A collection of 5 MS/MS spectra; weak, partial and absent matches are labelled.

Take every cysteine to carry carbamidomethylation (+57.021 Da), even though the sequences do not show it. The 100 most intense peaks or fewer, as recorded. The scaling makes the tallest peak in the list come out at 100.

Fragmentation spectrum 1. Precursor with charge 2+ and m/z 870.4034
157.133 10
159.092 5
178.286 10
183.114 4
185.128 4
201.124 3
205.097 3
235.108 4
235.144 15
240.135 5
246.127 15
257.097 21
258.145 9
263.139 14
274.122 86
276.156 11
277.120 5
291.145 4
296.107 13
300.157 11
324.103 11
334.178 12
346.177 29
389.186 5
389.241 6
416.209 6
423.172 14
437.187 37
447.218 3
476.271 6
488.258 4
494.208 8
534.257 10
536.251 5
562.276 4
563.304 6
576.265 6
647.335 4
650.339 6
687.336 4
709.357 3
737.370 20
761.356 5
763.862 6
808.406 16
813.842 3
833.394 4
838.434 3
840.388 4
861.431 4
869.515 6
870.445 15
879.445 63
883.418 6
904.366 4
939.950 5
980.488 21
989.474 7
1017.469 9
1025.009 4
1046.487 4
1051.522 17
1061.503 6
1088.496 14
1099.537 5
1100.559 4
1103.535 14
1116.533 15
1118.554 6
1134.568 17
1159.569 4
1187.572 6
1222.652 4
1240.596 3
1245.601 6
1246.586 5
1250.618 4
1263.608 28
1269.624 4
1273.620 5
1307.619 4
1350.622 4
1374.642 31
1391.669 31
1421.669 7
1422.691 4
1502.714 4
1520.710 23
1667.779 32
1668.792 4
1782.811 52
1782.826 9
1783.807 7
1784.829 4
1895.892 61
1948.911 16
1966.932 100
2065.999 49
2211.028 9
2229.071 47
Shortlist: unidentified

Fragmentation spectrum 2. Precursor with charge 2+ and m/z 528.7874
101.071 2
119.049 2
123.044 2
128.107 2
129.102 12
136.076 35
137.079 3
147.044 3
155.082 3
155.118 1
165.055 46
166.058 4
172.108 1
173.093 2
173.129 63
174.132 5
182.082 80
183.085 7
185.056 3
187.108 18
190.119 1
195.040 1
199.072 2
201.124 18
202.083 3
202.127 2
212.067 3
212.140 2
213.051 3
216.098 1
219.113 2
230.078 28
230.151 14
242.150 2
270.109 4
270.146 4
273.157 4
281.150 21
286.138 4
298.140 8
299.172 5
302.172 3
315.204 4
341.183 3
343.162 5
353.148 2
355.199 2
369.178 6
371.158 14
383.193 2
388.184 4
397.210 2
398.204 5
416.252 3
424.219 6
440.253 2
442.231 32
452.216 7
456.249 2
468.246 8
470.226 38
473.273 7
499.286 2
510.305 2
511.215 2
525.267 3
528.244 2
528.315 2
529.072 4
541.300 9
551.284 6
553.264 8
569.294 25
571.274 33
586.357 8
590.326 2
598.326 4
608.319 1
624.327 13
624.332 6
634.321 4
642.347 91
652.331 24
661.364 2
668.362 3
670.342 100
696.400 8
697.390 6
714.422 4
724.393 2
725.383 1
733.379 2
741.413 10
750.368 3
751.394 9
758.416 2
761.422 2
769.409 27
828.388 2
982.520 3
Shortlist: not identified

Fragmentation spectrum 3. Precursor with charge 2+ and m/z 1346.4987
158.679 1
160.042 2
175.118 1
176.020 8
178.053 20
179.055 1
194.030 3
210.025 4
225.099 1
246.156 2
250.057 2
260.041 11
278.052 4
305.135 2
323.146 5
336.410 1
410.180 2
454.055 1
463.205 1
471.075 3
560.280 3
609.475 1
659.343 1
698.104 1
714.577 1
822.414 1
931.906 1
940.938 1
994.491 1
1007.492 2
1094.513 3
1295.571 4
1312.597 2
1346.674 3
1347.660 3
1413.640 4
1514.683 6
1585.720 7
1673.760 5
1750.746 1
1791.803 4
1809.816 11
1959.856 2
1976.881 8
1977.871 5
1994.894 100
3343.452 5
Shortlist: not identified

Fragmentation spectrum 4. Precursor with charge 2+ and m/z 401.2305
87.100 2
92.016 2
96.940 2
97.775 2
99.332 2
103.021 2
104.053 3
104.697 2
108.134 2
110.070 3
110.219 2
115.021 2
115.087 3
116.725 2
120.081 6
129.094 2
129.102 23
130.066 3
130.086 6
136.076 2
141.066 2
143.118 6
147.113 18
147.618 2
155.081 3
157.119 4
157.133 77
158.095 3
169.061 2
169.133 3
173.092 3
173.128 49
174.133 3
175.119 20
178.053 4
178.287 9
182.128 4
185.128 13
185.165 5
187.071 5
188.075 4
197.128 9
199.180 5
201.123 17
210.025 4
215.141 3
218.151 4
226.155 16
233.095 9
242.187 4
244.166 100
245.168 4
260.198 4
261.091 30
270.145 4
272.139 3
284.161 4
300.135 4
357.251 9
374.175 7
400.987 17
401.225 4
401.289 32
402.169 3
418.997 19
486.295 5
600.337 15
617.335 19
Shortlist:
#1 AIMEIPK (prob. 80%)
Assigned peaks: y2 = 244.166 | a2 = 157.133 | internal ME = 261.091 | y1-18 = 129.102 | y5 = 617.335 | y1 = 147.113 | y2-18 = 226.155 | b2 = 185.128 | internal ME-28 = 233.095 | y3 = 357.251 | internal IME = 374.175 | y1-17 = 130.086 | y4 = 486.295 | y2 isotope = 245.168 | imm M = 104.053

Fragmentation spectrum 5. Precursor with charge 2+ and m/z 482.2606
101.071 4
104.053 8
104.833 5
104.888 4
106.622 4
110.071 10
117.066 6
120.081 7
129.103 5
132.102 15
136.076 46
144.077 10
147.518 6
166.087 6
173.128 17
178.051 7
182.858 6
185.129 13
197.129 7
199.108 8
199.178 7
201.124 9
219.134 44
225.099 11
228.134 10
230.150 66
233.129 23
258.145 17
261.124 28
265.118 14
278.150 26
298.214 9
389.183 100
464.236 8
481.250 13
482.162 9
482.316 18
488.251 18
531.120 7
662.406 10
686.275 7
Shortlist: none found

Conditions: Sample from Mus musculus. The protease used was trypsin. What were the spectra measured on? Orbitrap Fusion Lumos. Fragment peaks have been charge-reduced to 1+ wherever their charge could be determined.